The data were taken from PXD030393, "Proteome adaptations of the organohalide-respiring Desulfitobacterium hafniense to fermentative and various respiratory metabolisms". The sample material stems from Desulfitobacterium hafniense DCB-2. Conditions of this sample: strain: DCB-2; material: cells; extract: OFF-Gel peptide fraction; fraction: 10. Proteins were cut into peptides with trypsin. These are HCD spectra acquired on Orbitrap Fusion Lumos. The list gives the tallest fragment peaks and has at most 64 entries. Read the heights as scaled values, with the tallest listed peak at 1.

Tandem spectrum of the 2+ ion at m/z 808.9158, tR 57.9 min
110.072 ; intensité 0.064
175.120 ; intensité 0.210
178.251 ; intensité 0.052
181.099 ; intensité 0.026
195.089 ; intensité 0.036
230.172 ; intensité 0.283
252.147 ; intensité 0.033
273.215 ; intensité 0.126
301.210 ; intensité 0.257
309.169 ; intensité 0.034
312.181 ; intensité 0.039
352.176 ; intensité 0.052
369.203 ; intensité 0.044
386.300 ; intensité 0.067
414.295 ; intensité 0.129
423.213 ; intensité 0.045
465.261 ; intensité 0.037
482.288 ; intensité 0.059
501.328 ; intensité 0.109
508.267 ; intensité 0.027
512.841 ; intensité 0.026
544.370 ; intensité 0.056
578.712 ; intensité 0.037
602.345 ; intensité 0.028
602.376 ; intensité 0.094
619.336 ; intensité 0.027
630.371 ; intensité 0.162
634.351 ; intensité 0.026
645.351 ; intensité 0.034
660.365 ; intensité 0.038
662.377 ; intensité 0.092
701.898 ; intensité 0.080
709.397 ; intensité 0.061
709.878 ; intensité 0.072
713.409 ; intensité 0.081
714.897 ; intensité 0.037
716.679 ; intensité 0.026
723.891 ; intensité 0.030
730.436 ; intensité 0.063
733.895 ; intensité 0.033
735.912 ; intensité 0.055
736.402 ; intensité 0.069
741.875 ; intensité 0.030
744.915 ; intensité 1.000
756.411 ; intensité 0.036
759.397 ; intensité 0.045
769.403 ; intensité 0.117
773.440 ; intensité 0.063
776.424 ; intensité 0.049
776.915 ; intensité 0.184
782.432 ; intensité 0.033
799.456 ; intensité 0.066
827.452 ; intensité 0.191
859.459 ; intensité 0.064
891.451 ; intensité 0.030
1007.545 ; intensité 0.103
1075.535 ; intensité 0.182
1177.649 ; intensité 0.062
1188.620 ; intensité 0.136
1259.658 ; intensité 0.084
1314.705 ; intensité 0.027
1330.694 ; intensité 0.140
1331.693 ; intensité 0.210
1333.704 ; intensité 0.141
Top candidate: [+229.1629]-ALSEM[+15.9949]NPM[+15.9949]LGHR (near certain)
Organism: Desulfitobacterium hafniense
Measured neutral mass: 1615.817 Da
Order not shown by the fragments: M5-N6, P7-M8
Explained peaks: 230.172 is whole tag; 301.210 is b1; 175.120 is y1; 827.452 is b6-CH4SO; 776.915 is parent-CH4SO++; 630.371 is b4; 414.295 is b2; 273.215 is a1; 501.328 is b3; 602.376 is a4; 662.377 is y6-CH4SO; 713.409 is b5-CH4SO; 386.300 is a2; 110.072 is immonium H; 482.288 is y4; 352.176 is y3-NH3; 776.424 is y7-CH4SO; 759.397 is b5-H2O; 369.203 is y3; 312.181 is y2; 465.261 is y4-NH3; 891.451 is b6